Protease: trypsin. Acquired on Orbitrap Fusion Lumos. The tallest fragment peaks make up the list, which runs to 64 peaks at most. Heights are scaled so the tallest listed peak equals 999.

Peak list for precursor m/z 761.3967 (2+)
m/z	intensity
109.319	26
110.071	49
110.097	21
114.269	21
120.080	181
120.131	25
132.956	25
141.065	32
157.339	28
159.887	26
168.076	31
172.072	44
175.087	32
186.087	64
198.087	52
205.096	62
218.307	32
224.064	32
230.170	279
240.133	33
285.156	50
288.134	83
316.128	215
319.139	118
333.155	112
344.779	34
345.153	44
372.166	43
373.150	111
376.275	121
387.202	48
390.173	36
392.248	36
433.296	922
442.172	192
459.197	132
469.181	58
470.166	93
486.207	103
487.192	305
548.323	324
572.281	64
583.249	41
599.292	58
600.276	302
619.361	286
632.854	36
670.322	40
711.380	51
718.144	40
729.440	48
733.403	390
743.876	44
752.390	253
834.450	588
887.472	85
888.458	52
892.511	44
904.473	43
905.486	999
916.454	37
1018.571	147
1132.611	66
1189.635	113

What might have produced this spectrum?
QGFGNIATNADGK(+229.16)
Confidence in the match: 0.99

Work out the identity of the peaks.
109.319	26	none
110.071	49	none
110.097	21	none
114.269	21	none
120.080	181	imm F
120.131	25	none
132.956	25	none
141.065	32	none
157.339	28	none
159.887	26	none
168.076	31	b2-H2O
172.072	44	int. GN
175.087	32	none
186.087	64	b2
198.087	52	none
205.096	62	int. GF
218.307	32	none
224.064	32	none
230.170	279	cleaved tag
240.133	33	none
285.156	50	int. GNI
288.134	83	none
316.128	215	b3-NH3
319.139	118	int. FGN
333.155	112	b3
344.779	34	none
345.153	44	none
372.166	43	b4-H2O
373.150	111	b4-NH3
376.275	121	y1
387.202	48	none
390.173	36	b4
392.248	36	none
433.296	922	y2
442.172	192	none
459.197	132	none
469.181	58	none
470.166	93	none
486.207	103	b5-H2O
487.192	305	b5-NH3
548.323	324	y3
572.281	64	none
583.249	41	none
599.292	58	b6-H2O
600.276	302	b6-NH3
619.361	286	y4
632.854	36	none
670.322	40	b7-H2O
711.380	51	none
718.144	40	none
729.440	48	none
733.403	390	y5
743.876	44	none
752.390	253	p-H2O 2+
834.450	588	y6
887.472	85	y7-H2O
888.458	52	y7-NH3
892.511	44	none
904.473	43	none
905.486	999	y7
916.454	37	none
1018.571	147	y8
1132.611	66	y9
1189.635	113	y10

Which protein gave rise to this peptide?
Fibrinogen beta chain (FGB, A0ABI7Z0Z5), residues 341 to 353.